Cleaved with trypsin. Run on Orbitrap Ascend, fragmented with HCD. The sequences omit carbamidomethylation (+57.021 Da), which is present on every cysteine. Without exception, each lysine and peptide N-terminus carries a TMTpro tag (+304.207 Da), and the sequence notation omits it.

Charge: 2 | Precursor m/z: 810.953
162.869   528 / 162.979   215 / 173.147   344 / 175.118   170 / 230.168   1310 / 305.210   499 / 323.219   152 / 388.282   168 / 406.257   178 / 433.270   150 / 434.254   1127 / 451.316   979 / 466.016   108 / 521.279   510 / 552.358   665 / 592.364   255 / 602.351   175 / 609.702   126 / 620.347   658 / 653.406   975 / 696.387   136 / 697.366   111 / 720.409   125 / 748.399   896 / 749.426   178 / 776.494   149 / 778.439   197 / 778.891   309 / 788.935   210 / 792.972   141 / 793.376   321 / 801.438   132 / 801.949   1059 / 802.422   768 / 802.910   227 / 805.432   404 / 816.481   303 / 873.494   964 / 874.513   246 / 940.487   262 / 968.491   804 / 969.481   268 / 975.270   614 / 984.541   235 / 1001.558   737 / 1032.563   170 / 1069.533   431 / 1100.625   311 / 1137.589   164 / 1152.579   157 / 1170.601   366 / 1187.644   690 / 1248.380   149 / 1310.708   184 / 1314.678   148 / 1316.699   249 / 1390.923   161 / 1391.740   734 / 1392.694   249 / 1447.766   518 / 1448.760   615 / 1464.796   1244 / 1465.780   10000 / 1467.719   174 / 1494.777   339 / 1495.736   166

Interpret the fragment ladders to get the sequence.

The precursor m/z of 810.953 at charge 2+ translates to a neutral mass of 1619.891 Da.

y ladder, starting at 19.018 for water plus a proton, read from the C-terminus:
y1 451.316: +432.298 = K(+304.21)
y2 552.358: +101.042 = T
y3 653.406: +101.048 = T
y4 816.481: +163.075 = Y
y5 873.494: +57.013 = G
y6 1001.558: +128.064 = Q
y7 1100.625: +99.067 = V
y8 1187.644: +87.019 = S
Spacing between the final y ion and MH+: 433.25 = E with the terminal +304.21

b series | from N-terminus | start H+ (1.007):
b1 434.254: +433.247 = E with the terminal +304.21
b2 521.279: +87.025 = S
b3 620.347: +99.068 = V
b4 748.399: +128.052 = Q
b5 805.432: +57.033 = G
b6 968.491: +163.059 = Y
b7 1069.533: +101.042 = T
Delta (MH+ - H2O - last b): 533.36 = a gap, perhaps K(+304.21) + T

Matched to ESVQGYTTK, 1619.902 Da calc.

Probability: 99%
Peak assignments:
451.32 y1
552.36 y2
653.41 y3
816.48 y4
873.49 y5
1001.56 y6
1100.63 y7
1187.64 y8
434.25 b1
521.28 b2
620.35 b3
748.40 b4
805.43 b5
968.49 b6
1069.53 b7
1170.60 b8
984.54 y6-NH3
602.35 b3-H2O
1152.58 b8-H2O
406.26 a1
592.36 a3
801.95 parent-H2O++
305.21 tag ion